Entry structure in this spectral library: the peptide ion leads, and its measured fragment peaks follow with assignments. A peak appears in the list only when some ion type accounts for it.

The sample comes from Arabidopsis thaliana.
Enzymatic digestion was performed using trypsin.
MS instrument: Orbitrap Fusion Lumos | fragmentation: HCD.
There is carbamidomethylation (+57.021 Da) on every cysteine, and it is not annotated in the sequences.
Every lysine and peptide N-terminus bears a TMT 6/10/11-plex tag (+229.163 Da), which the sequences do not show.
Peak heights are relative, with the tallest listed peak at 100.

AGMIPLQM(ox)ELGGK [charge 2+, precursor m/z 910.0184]
230.170 54 tag ion
301.208 7 b1
339.203 4 internal PLQ
358.230 6 b2
376.276 16 y1
433.297 8 y2
461.275 7 a3
489.270 41 b3
490.319 17 y3
574.359 13 a4
602.354 35 b4
603.405 7 y4
732.445 4 y5
878.016 100 precursor-CH4SO++
943.546 4 y7-CH4SO
1153.678 46 y9-CH4SO
1217.677 12 y9
1397.796 4 y11-CH4SO
Chance of being right: 99%

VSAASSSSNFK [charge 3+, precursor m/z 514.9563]
120.081 14 Imm-F
147.076 5 internal SS-CO
157.061 11 internal SS-H2O
175.071 5 internal SS
230.170 49 tag ion
329.239 9 b1
376.276 100 y1
416.271 13 b2
459.314 6 a3
487.309 63 b3
523.345 69 y2
530.352 7 a4
558.346 70 b4
620.361 21 y3-NH3
627.368 29 b5-H2O
637.388 34 y3
645.378 38 b5
707.394 17 y4-NH3
714.400 27 b6-H2O
724.421 20 y4
732.410 19 b6
794.428 9 y5-NH3
801.432 15 b7-H2O
819.443 8 b7
888.467 8 b8-H2O
1020.519 6 b9
Chance of being right: 99%